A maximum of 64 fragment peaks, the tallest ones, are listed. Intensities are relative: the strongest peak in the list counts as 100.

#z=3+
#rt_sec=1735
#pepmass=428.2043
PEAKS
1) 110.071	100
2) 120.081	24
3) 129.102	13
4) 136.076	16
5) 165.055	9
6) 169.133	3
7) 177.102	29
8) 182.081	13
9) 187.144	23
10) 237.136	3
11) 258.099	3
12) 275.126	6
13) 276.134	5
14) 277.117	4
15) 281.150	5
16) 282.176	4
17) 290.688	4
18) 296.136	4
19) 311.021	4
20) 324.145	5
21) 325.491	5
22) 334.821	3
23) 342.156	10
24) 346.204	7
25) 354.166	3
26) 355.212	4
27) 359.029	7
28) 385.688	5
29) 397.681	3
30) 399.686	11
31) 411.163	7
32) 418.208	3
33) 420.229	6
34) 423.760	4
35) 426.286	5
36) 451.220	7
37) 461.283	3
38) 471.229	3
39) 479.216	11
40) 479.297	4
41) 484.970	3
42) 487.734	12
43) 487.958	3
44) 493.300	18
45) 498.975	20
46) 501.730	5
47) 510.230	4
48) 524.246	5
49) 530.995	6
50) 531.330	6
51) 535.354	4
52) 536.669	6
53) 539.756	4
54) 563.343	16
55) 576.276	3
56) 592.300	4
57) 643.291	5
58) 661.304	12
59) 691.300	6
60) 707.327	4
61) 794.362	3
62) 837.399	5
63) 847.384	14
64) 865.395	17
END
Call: GFHHIDSAHVY
Confidence: 99%
Elemental formula: C59H79N17O16 | Calculated mass: 1281.5891 Da | Explained intensity: 55% | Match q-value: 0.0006 | Protein: Aldo-keto reductase family 1 member C2 (AKR1C2, P52895) | Residues: 45-55 | Residues the ladder does not order: G1-F2
Fragment ions: 110.07 immonium H, 177.10 a2, 120.08 immonium F, 865.40 b8, 136.08 immonium Y, 847.38 b8-H2O, 182.08 y1, 479.22 b4, 342.16 b3, 451.22 a4, 411.16 internal DSAH, 275.13 internal HH, 691.30 y6, 281.15 y2, 501.73 b9++, 324.15 b3-H2O, 837.40 a8, 296.14 internal SAH, 707.33 b6, 592.30 b5, 539.76 y9++, 794.36 b7, 418.21 y3, 354.17 b6++, 471.23 y8++, 397.68 b7++, 576.28 y5, 237.14 internal HV

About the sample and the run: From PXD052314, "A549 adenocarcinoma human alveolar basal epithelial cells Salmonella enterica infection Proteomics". Organisms in this study: Escherichia coli and Homo sapiens. The sample: strain: A549; material: cells. Proteolytic digestion was not part of the sample preparation. Acquisition details: instrument Orbitrap Exploris 480, fragmentation HCD.